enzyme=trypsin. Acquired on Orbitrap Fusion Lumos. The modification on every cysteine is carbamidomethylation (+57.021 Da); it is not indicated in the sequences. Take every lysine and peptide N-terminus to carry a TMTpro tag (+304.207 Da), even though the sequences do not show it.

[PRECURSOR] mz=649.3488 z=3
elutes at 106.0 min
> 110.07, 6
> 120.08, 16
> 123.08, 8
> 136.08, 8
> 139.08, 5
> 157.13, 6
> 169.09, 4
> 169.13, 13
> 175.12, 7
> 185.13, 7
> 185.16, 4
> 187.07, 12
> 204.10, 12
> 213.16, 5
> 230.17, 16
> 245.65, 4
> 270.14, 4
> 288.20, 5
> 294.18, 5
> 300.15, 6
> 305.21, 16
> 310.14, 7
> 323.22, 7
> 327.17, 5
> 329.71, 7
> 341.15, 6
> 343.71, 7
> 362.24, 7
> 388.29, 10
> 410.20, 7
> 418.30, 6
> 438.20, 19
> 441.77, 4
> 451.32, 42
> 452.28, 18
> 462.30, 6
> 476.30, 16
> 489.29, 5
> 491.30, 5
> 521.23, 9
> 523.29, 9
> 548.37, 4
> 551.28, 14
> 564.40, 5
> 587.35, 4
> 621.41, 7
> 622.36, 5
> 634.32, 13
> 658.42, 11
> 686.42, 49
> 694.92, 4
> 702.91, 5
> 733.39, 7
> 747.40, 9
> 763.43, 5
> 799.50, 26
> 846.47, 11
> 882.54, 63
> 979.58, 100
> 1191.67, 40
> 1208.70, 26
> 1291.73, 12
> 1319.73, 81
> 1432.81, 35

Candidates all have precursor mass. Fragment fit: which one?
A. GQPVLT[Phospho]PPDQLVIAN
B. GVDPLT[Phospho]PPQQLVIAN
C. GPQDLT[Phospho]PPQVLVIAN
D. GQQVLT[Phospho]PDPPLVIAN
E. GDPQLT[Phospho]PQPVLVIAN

Choice A, GQPVLT[Phospho]PPDQLVIAN.

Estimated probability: 0.99
Matched peaks: 157.13 -> internal IA-CO, 185.13 -> internal IA, 185.16 -> internal VL-CO, 187.07 -> y2-NH3, 204.10 -> y2, 213.16 -> internal VL, 300.15 -> y3-NH3, 305.21 -> tag ion, 310.14 -> internal PPD, 341.15 -> internal PDQ, 362.24 -> b1, 438.20 -> internal PPDQ, 462.30 -> a2, 551.28 -> internal PPDQL, 587.35 -> b3, 658.42 -> a4, 686.42 -> b4, 799.50 -> b5, 882.54 -> b6-H3PO4, 979.58 -> b7-H3PO4, 1191.67 -> b9-H3PO4, 1319.73 -> b10-H3PO4, 1432.81 -> b11-H3PO4